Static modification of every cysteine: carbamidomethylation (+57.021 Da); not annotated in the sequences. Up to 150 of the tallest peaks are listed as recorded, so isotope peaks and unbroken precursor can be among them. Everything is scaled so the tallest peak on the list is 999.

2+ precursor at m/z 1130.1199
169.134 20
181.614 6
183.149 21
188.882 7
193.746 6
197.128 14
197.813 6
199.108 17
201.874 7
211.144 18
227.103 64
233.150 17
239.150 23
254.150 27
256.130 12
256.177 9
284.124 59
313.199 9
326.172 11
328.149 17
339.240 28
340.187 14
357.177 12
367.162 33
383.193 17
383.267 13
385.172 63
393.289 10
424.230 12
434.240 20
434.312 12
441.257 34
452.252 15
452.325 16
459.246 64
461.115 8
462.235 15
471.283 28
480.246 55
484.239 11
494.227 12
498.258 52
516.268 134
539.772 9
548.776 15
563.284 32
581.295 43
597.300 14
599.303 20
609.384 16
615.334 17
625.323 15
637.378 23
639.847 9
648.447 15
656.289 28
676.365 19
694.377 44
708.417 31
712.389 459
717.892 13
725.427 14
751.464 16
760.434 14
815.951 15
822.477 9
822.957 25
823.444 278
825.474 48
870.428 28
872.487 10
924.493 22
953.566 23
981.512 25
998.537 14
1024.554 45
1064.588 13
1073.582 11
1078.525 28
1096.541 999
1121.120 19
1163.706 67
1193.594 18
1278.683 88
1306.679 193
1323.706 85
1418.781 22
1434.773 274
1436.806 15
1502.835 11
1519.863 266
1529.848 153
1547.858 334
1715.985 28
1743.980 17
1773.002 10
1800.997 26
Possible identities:
1) VRGQPVADTGDPIKIPVGPETL - 0.99
Modifications: none
Calculated monoisotopic mass: 2258.2270 Da
Backbone bonds with an ion: 17 of 21
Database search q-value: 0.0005
Taxon: Caenorhabditis elegans
Measured neutral mass: 2258.225 Da
Labelled peaks: 233.150 [y2 +TL]; 459.246 [y4 +PE]; 516.268 [y5 +G]; 615.334 [y6 +V]; 712.389 [y7 +P]; 825.474 [y8 +I]; 953.566 [y9 +K]; 1163.706 [y11 +PI]; 1436.806 [y14 +TGD]; 256.177 [b2 +VR]; 313.199 [b3 +G]; 441.257 [b4 +Q]; 637.378 [b6 +PV]; 708.417 [b7 +A]; 823.444 [b8 +D]; 924.493 [b9 +T]; 981.512 [b10 +G]; 1096.541 [b11 +D]; 548.776 [b11++]; 1193.594 [b12 +P]; 597.300 [b12++]; 1306.679 [b13 +I]; 1434.773 [b14 +K]; 717.892 [b14++]; 1547.858 [b15 +I]; 822.957 [b16++ +P]; 1743.980 [b17 +V]; 872.487 [b17++]; 1800.997 [b18 +G]; 498.258 [y5-H2O]; 694.377 [y7-H2O]; 1418.781 [y14-H2O]; 239.150 [b2-NH3]; 424.230 [b4-NH3]; 1078.525 [b11-H2O]; 539.772 [b11-H2O++]; 1529.848 [b15-H2O]; 609.384 [a6]; 1278.683 [a13]; 1519.863 [a15]; 1715.985 [a17]; 1773.002 [a18]; 1121.120 [precursor-H2O++]; 169.134 [internal PV-CO]; 183.149 [internal PI-CO]; 197.128 [internal PV]; 199.108 [internal PE-CO]; 211.144 [internal PI]; 227.103 [internal PE]; 254.150 [internal PVG]; 284.124 [internal GPE]; 326.172 [internal DPI]; 328.149 [internal PET]; 339.240 [internal PIK]; 383.193 [internal PVAD]; 385.172 [internal GPET]; 452.325 [internal PIKI]; 480.246 [internal PVGPE]; 484.239 [internal PVADT]; 581.295 [internal PVGPET]; 648.447 [internal PIKIPV]

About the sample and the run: The origin of the sample is Caenorhabditis elegans. Sample details: strain: syp-4::ha(ie29); gfp::cosa-1(meIs8); genotype: HA-tagged SYP-4, GFP-tagged COSA-1; material: meiotic nuclei from germline; time: young adult (48 hours after L1); medium: peptone-enriched nematode growth medium with E. coli OP50; treatment: bait: anti-HA antibody (SYP-4::HA); extract: anti-HA immunoprecipitation, in-gel digestion. The digesting enzyme was chymotrypsin.